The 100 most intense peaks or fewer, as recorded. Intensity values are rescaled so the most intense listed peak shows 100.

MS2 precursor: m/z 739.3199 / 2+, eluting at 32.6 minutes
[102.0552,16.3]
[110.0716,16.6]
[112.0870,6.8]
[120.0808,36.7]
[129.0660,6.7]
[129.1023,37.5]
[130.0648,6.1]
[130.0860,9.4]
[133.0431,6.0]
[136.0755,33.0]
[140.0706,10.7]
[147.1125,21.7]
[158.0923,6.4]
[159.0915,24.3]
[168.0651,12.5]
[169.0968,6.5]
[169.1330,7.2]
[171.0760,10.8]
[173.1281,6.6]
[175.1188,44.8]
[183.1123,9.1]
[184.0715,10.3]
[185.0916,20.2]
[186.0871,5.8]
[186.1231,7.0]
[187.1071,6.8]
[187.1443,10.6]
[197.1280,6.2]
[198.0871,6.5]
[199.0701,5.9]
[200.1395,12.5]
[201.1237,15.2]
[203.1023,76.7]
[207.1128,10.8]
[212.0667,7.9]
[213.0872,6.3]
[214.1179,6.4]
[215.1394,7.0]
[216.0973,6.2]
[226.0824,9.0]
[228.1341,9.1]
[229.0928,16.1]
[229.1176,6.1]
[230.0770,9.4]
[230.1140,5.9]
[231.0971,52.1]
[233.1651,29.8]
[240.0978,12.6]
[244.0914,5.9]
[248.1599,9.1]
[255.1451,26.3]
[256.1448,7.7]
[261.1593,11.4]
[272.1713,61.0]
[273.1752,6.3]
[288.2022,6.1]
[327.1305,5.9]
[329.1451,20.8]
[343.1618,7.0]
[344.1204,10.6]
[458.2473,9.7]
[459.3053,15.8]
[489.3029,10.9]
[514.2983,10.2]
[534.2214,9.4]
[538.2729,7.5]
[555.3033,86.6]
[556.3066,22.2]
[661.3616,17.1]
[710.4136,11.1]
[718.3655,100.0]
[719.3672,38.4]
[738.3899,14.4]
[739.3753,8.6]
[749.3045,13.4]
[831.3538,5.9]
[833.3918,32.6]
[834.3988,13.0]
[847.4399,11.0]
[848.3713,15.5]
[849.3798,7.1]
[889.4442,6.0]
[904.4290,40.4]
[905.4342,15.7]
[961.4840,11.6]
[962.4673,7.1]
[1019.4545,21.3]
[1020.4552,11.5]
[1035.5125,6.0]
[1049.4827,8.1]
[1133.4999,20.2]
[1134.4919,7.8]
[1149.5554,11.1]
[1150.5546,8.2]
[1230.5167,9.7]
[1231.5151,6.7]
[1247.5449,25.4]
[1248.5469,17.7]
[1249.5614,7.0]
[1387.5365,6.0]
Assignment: TENNDADYPWPR
ID confidence: 99%
Other candidates: nothing close
Formula: C64H88N18O23; Cleavages seen: 10 of 11; Species: Homo sapiens
Marked peaks:
175.1188: y1
272.1713: y2
458.2473: y3
555.3033: y4
718.3655: y5
833.3918: y6
904.4290: y7
1019.4545: y8
1133.4999: y9
1247.5449: y10
231.0971: b2
158.0923: y1-NH3
255.1451: y2-NH3
538.2729: y4-NH3
1230.5167: y10-NH3
213.0872: b2-H2O
327.1305: b3-H2O
203.1023: a2
216.0973: int(EN-CO)
226.0824: int(EN-H2O)
229.0928: int(NN)
230.0770: int(ND)
244.0914: int(EN)
344.1204: int(NND)
102.0552: E immonium
112.0870: R-NH3 immonium
136.0755: Y immonium
159.0915: W immonium
273.1752: y2 iso1
556.3066: y4 iso1
719.3672: y5 iso1
834.3988: y6 iso1
905.4342: y7 iso1
1020.4552: y8 iso1
1231.5151: y10-NH3 iso1
1248.5469: y10 iso1

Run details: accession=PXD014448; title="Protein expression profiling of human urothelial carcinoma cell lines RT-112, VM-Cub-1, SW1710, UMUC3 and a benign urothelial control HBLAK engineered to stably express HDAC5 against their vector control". Species: Homo sapiens. The study examines how stable lentiviral overexpression of HDAC5 changes the proteome of four urothelial carcinoma cell lines (RT112, VM-Cub-1, SW1710, UM-UC-3), each compared with its vector-only control. A benign immortalized urothelial cell line (HBLAK) with vector only was included as a non-cancerous reference. Sample conditions: strain: RT-112; material: cultured cells; genotype: HDAC5 overexpression (lentiviral); health: urothelial carcinoma; medium: DMEM GlutaMAX with 10% fetal calf serum. Digestion protease: trypsin. The mass spectrometer used was Q Exactive, with HCD as the fragmentation method.